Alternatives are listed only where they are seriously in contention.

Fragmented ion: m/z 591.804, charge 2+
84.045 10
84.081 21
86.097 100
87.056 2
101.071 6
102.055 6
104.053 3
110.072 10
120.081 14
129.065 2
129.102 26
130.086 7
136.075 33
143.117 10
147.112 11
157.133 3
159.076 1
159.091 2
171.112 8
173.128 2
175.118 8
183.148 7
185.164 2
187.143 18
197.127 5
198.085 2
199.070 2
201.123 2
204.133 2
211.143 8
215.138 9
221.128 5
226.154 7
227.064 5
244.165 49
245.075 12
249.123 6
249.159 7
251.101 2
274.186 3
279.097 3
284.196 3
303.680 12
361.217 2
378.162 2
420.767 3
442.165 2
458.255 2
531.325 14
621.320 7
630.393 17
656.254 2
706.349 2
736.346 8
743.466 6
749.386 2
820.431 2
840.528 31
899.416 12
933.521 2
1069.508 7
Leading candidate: LGLYDYVDPK
Assignment confidence: 99%
PTMs: none; Chemical formula: C56H83N11O17; Intensity explained: 55%; Backbone bonds with an ion: 8 of 9; Protein: HAD family hydrolase (IGS65_004220, A0AAX1K4M0); Measured neutral mass: 1181.593 Da; Order not shown by the fragments: V7-D8
Matched peaks:
  86.10 L/I immonium
  244.17 y2
  136.08 Y immonium
  129.10 y1-H2O
  84.08 K-NH3 immonium
  899.42 y7
  147.11 y1
  143.12 a2
  736.35 y6
  171.11 b2
  621.32 y5
  130.09 y1-NH3
  1069.51 y9
  226.15 y2-H2O
  284.20 b3
  279.10 internal-YD
  378.16 internal-DYV
  251.10 internal-YD-CO
  458.26 y4

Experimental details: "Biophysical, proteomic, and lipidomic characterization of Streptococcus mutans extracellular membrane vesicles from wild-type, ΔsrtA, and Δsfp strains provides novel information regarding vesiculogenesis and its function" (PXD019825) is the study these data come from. The biological material was derived from Streptococcus mutans serotype C. Experimental condition: material: cytoplasmic membrane; medium: Terleckyj defined medium; genotype: wild type. Proteins were digested with trypsin. MS/MS acquired on Q Exactive HF.